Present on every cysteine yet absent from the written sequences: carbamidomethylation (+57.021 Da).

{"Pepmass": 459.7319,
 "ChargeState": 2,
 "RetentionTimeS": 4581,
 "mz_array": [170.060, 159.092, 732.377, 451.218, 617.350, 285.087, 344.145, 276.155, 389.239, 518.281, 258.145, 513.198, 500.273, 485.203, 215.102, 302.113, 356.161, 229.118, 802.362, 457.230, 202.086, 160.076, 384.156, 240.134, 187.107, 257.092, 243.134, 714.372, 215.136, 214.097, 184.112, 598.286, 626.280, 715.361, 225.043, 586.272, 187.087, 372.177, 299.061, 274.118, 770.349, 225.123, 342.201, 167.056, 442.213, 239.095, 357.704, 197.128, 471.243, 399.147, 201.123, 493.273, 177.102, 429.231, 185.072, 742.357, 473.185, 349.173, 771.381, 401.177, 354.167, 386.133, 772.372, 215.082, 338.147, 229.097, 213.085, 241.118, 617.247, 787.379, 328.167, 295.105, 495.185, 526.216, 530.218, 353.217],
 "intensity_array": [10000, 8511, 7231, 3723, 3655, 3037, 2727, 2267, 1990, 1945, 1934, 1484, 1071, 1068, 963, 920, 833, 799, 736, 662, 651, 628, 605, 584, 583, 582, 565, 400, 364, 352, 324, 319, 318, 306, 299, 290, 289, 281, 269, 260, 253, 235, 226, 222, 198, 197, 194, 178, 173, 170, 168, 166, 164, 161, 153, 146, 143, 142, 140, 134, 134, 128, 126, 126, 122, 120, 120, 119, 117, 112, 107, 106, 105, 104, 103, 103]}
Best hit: WDVEIEK (confidence 0.99)
Formula: C42H63N9O14 | Monoisotopic mass: 917.4494 Da | Precursor mass error: -0.2 ppm | Intensity explained: 60% | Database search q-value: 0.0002 | Taxon: Aquifex aeolicus | Neutral mass: 917.449 Da | Order taken from the database: E6-K7
Interpreted peaks: {"immonium W": 159.092, "int(DV-CO)": 187.107, "int(VE-CO)": 201.123, "int(DV)": 215.102, "int(EI-H2O)": 225.123, "int(VE)": 229.118, "int(EI)": 243.134, "y2-H2O": 258.145, "a2": 274.118, "y2": 276.155, "b2": 302.113, "int(VEI)": 342.201, "int(DVE)": 344.145, "int(EIE-H2O)": 354.167, "int(EIE)": 372.177, "y3": 389.239, "b3": 401.177, "precursor-NH3²⁺": 451.218, "int(DVEI)": 457.230, "int(VEIE)": 471.243, "y4-H2O": 500.273, "y4": 518.281, "y5": 617.350, "y6-H2O": 714.372, "y6": 732.377}

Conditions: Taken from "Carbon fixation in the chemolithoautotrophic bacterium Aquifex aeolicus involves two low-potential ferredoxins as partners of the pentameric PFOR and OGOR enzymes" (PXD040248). The sample is from Aquifex aeolicus. The sample: strain: VF5; material: cells; medium: SME mineral medium with H2/CO2 and thiosulfate; time: late exponential phase; extract: soluble fraction. For digestion, trypsin was used. Which instrument and fragmentation? Q Exactive and HCD.